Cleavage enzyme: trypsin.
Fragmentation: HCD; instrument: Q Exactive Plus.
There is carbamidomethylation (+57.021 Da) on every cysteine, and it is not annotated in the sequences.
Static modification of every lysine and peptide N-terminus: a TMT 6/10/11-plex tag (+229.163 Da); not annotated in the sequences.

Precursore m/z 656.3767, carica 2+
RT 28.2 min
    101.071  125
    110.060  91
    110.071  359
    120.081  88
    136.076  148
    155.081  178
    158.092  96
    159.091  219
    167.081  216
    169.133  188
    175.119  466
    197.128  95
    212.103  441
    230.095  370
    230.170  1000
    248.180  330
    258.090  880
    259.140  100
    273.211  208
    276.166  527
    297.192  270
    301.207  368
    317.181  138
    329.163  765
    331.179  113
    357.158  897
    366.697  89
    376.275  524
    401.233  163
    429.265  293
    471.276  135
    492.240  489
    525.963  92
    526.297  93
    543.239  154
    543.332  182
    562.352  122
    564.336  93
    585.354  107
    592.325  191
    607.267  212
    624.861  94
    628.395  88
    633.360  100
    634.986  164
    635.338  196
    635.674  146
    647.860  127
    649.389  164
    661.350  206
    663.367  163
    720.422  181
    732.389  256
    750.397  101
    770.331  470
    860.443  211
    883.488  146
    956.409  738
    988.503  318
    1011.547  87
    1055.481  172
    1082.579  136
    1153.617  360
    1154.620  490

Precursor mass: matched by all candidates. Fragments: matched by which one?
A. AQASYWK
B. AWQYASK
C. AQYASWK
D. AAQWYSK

Result: C, AQYASWK. The b and y ions that match come to 7 for A, 3 for B, 11 for C and 3 for D.

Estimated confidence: 99%
What each peak is: immonium Q 101.071, immonium Y 136.076, immonium W 159.091, cleaved tag 230.170, a(1) 273.211, b(1) 301.207, y(1) 376.275, b(2) 429.265, y(2) 562.352, a(3) 564.336, b(3) 592.325, precursor-NH3 2+ 647.860, y(3) 649.389, b(4) 663.367, y(4) 720.422, b(5)-H2O 732.389, b(5) 750.397, y(5) 883.488, y(6) 1011.547